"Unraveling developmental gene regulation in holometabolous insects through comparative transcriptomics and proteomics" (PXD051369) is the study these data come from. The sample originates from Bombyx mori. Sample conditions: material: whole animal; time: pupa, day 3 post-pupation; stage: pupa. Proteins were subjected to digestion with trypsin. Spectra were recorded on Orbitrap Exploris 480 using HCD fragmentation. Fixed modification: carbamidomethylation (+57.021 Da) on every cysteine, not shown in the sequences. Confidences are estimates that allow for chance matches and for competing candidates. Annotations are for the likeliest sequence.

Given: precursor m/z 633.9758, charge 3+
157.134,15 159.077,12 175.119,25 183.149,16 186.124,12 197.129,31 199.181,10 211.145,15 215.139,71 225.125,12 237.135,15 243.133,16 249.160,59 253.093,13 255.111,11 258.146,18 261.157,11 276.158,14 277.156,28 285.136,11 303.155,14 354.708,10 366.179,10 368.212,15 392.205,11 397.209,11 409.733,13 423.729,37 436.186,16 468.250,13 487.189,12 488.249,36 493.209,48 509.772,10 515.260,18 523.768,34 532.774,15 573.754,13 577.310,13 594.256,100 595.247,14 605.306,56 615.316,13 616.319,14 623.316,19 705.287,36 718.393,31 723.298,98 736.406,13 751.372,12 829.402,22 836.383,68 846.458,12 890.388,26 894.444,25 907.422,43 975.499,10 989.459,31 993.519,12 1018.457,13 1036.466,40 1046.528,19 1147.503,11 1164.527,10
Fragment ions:
159.077	internal TG
215.139	a(2)
225.125	b(2)-H2O
243.133	b(2)
253.093	internal DH
258.146	y(2)-H2O
276.158	y(2)
303.155	b(5)-H2O++
366.179	internal DHL
423.729	b(7)-H2O++
436.186	y(3)
468.250	b(4)-H2O
488.249	b(8)-H2O++
493.209	y(4)
523.768	b(9)-H2O++
532.774	b(9)++
573.754	y(10)-H2O++
594.256	y(5)
605.306	b(5)-H2O
623.316	b(5)
705.287	y(6)-H2O
718.393	b(6)-H2O
723.298	y(6)
736.406	b(6)
829.402	y(14)++
836.383	y(7)
846.458	b(7)-H2O
890.388	y(8)-NH3
907.422	y(8)
975.499	b(8)-H2O
993.519	b(8)
1018.457	y(9)-H2O
1036.466	y(9)
1046.528	b(9)-H2O
1147.503	y(10)-NH3
1164.527	y(10)
ID: ELKDHLQEALETGCEK 0.99
Modified residues: only the fixed ones
Elemental formula: C79H130N22O30S
Calculated monoisotopic mass: 1898.9044 Da
Intensity explained: 68%
Bond coverage: 11 of 15
Neutral mass: 1898.906 Da
Order taken from the database: E1-L2, K3-H5, E15-K16